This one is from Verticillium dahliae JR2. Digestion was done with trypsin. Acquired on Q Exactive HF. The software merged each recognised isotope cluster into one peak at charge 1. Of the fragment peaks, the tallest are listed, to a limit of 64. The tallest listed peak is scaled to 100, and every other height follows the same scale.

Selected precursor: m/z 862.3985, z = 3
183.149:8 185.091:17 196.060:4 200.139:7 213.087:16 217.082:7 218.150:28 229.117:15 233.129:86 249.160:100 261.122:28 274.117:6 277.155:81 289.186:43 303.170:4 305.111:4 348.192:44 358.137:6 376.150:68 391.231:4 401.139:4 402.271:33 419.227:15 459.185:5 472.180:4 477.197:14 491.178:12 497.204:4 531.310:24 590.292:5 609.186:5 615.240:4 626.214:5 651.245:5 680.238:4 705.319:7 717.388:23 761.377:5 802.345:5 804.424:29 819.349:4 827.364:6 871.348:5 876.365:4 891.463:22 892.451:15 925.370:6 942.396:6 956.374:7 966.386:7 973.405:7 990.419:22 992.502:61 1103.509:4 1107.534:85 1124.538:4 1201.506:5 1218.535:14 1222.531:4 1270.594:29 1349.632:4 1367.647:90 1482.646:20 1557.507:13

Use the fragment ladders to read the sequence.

The neutral mass calculated from the precursor m/z 862.3985 and charge 3+ is 2584.174 Da.

y series, C-terminal residue first, counted from water plus a proton (19.018):
y2 218.150: +199.132 = tentatively A + K, order unknown
y3 289.186: +71.036 = A
y4 402.271: +113.085 = L/I
y5 531.310: +129.039 = E
y6 717.388: +186.078 = W
y7 804.424: +87.036 = S
y8 891.463: +87.039 = S
y9 992.502: +101.039 = T
y10 1107.534: +115.032 = D
y11 1270.594: +163.060 = Y
y12 1367.647: +97.053 = P
Last y ion to MH+: 1217.53 = an unresolved gap

The b ions, taken from the N-terminus, build up from a proton (1.007):
b2 277.155: +276.148 = tentatively L/I + Y, order unknown
b3 348.192: +71.037 = A
b4 419.227: +71.035 = A
b6 590.292: +171.065 = tentatively G + N, order unknown
b7 705.319: +115.027 = D
b(n) 990.419: +285.100 = an unresolved gap
b(n) 1103.509: +113.090 = L/I
b(n) 1218.535: +115.026 = D

Partial sequence: [276.148 Da]AA[171.065 Da]D[285.100 Da]LDPYDTSSWELA[199.132 Da]. Each L may be isoleucine.

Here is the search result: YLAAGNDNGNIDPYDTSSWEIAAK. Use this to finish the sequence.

YL accounts for the 276.148 gap (calc. 276.147).
GN accounts for the 171.065 gap (calc. 171.064).
NGN accounts for the 285.100 gap (calc. 285.107).
AK accounts for the 199.132 gap (calc. 199.132).
Its calculated mass is 2584.172 Da, and the precursor gives 2584.174.

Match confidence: very strong, 99%
Peak annotations: a2 = 249.160, y12 = 1367.647, internal-PY-CO = 233.129, y10 = 1107.534, b2 = 277.155, internal-DPY = 376.150, y9 = 992.502, b3 = 348.192, y3 = 289.186, y4 = 402.271, y11 = 1270.594, y7 = 804.424, y2 = 218.150, internal-PY = 261.122, y5 = 531.310, y6 = 717.388, b10 = 990.419, y8 = 891.463, internal-DP-CO = 185.091, internal-DP = 213.087, internal-ID = 229.117, b4 = 419.227, b12 = 1218.535, internal-PYDT = 477.197, internal-DPYD = 491.178, y2-H2O = 200.139, b7 = 705.319, b10-NH3 = 973.405, internal-DT = 217.082, internal-AGND = 358.137, internal-SW = 274.117, b12-NH3 = 1201.506, b6 = 590.292, b11 = 1103.509, a4 = 391.231, internal-GNDN = 401.139, y12-H2O = 1349.632